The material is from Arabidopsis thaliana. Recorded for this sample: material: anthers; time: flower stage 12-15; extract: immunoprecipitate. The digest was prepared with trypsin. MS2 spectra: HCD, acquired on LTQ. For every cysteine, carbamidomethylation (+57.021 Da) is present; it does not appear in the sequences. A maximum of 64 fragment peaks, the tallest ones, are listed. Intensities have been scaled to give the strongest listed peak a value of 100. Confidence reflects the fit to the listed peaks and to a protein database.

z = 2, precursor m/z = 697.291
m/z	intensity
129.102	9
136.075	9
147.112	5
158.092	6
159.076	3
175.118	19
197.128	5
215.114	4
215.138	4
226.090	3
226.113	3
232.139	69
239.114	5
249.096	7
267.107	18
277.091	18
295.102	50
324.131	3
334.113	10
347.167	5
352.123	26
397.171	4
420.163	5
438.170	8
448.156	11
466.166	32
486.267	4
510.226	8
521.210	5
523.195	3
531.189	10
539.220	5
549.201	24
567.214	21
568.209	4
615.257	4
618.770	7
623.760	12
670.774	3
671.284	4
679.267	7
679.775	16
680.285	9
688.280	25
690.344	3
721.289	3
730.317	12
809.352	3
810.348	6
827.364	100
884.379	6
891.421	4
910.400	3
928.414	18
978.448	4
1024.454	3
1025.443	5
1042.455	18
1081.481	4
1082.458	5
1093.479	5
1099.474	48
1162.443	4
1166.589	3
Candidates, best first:
#1 [+27.9949]-EHGNTPGYYDGR (prob. 90%)
Elemental formula: C59H80N18O22 | Cleavages seen: 11 of 11 | Observed mass: 1392.567 Da | Residues the ladder does not order: none
What each peak is:
827.364: y7
232.139: y2
295.102: b2
1099.474: y10
466.166: b4
352.123: b3
688.280: p-H2O++
549.201: b5-H2O
567.214: b5
175.118: y1
928.414: y8
267.107: a2
277.091: b2-H2O
1042.455: y9
730.317: y6
448.156: b4-H2O
334.113: b3-H2O
136.075: imm. Y
438.170: a4
510.226: y4
618.770: y11++
158.092: y1-NH3
347.167: y3
539.220: a5
1082.458: y10-NH3
1162.443: b10
215.114: y2-NH3
910.400: y8-H2O
324.131: a3
1024.454: y9-H2O
809.352: y7-H2O
721.289: b7